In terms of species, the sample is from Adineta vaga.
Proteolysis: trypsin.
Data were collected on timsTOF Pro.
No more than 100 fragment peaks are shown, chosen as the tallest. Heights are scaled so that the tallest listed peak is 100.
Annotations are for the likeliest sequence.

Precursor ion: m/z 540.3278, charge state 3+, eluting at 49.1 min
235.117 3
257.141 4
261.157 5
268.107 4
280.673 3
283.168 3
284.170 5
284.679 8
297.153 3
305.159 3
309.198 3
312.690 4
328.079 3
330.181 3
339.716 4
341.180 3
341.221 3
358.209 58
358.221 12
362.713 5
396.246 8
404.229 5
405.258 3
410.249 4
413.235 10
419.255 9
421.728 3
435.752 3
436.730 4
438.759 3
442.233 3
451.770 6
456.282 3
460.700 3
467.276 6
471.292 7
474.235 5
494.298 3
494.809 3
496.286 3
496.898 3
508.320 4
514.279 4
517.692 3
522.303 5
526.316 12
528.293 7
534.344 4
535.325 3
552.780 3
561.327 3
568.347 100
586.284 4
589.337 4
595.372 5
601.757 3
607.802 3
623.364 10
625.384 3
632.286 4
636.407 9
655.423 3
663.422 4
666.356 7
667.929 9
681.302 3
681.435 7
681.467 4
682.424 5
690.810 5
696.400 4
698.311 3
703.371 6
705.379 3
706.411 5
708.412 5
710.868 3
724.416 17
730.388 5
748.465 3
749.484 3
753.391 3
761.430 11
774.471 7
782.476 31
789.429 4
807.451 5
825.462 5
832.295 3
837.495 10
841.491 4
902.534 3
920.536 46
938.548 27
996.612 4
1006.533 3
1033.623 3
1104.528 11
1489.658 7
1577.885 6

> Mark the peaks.
261.157: y2+
358.209: y3+
471.292: y4+
568.347: y5+
284.679: y5++
681.435: y6+
341.221: y6++
782.476: y7+
996.612: y9+
667.929: y12++
413.235: b3+
623.364: b5+
724.416: b6+
362.713: b6++
837.495: b7+
419.255: b7++
938.548: b8+
526.316: b9++
341.180: y3-NH3+
595.372: y11-NH3++
706.411: b6-H2O+
410.249: b7-H2O++
920.536: b8-H2O+
1033.623: b9-H2O+
257.141: a2+

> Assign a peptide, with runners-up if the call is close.
FHKPITITIPLPNK
Estimated confidence: 99%

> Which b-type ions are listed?
b3, b5, b6, b7, b8 and b9.